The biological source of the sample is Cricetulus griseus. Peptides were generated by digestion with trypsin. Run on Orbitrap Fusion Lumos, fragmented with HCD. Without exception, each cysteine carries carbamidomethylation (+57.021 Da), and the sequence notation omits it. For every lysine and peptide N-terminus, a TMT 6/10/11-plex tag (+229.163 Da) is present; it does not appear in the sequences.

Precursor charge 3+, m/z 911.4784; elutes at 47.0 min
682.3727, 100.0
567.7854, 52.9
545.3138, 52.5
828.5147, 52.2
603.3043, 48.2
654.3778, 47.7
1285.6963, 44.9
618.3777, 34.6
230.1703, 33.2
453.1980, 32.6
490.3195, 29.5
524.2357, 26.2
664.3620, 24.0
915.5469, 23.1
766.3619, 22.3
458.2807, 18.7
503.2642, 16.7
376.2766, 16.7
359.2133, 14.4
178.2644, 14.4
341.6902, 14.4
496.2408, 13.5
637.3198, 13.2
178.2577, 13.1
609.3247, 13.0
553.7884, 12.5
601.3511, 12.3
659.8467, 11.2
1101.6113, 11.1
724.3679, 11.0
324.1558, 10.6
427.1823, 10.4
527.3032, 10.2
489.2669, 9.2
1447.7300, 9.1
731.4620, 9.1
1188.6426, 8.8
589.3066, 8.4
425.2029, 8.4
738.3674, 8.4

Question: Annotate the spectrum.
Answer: 376.2766 y1 | 490.3195 y2 | 618.3777 y3 | 731.4620 y4 | 828.5147 y5 | 915.5469 y6 | 1101.6113 y8 | 1188.6426 y9 | 1285.6963 y10 | 359.2133 b1 | 458.2807 b2 | 545.3138 b3 | 682.3727 b4 | 341.6902 b4++ | 503.2642 b7++ | 567.7854 b8++ | 603.3043 b9++ | 659.8467 b10++ | 1447.7300 b11 | 724.3679 b11++ | 601.3511 y3-NH3 | 527.3032 b3-H2O | 664.3620 b4-H2O | 654.3778 a4 | 324.1558 internal PPE | 427.1823 internal PEEA | 453.1980 internal PPEE | 524.2357 internal PPEEA | 637.3198 internal PPEEAL | 230.1703 intact tag

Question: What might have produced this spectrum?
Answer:
  EVSHPPEEALEPSGESPIQNK [0.99]

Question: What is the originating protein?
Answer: Inhibitor of nuclear factor kappa-B kinase subunit alpha (I79_016400, G3HZA3), residues 623 to 643; the same sequence is also encoded elsewhere (other genes: 2).

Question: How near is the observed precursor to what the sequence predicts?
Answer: The error is +2.3 ppm, given a calculated m/z of 911.4763.